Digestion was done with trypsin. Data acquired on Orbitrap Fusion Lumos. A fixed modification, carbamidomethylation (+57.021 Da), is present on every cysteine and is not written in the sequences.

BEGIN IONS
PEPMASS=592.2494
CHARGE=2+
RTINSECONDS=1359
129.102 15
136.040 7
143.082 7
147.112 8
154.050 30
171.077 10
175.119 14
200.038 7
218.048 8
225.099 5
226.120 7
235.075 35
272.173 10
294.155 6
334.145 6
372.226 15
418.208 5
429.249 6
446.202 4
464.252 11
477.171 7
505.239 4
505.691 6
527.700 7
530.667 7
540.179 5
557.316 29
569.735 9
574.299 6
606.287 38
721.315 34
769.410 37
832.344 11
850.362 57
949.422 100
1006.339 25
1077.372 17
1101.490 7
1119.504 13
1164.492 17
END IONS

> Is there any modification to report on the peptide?
Yes. Modification list: oxidation on M2.

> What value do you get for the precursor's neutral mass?
That works out to 1182.484 Da: (m/z − 1.00728) × 2.

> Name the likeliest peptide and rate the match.
#1 SM[Oxidation]VEDTSNER | 99%

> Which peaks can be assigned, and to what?
y1 (175.119), y3 (418.208), y4 (505.239), y5 (606.287), y6 (721.315), y7 (850.362), y8 (949.422), b2 (235.075), b3 (334.145), y7-H2O (832.344), b2-CH4SO (171.077)

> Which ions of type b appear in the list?
b2 and b3.

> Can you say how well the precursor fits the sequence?
m/z calculated: 592.2484. Resulting error: +1.7 ppm.

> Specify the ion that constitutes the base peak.
The peak at m/z 949.422 is assigned to y8, which represents the last 8 residues (VEDTSNER), charge 1+.

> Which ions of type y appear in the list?
y1, y3, y4, y5, y6, y7 and y8.